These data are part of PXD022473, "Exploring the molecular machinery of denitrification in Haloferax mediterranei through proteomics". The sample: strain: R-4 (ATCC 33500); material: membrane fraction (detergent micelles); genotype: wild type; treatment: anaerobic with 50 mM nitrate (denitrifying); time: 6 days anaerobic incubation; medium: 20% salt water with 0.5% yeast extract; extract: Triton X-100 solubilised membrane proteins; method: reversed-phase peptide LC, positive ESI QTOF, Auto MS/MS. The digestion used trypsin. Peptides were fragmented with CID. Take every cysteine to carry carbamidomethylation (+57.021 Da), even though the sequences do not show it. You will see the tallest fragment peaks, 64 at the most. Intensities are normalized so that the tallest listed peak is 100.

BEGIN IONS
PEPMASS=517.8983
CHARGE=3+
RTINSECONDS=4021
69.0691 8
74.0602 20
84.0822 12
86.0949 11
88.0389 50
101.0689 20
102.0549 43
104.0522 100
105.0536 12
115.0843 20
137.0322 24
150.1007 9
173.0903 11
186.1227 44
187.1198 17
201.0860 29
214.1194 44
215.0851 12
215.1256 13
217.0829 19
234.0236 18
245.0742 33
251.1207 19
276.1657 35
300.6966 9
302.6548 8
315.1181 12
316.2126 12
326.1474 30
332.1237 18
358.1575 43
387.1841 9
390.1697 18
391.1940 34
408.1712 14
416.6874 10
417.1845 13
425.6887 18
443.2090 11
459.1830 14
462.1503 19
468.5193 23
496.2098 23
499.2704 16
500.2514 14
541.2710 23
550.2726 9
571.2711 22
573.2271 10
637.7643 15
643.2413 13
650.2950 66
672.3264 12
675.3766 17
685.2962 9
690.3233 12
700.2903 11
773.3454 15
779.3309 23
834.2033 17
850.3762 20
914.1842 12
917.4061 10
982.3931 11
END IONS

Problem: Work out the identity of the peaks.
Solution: imm T 74.06; imm L/I 86.09; imm D 88.04; imm E 102.05; imm M 104.05; a2 186.12; b2 214.12; y4-H2O^2 251.12; y2 276.17; internal-DEL 358.16; y6^2 390.17; y3 391.19; y7-H2O^2 416.69; y7-NH3^2 417.18; y7^2 425.69; b5 571.27; y5 650.30; b6-NH3 685.30; b7 773.35; y6 779.33; y7 850.38

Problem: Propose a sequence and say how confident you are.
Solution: NVDELMAEMQDTR
Reliability: 99%

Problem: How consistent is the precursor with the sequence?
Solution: The calculated m/z is 517.8974, so the error is +1.7 ppm.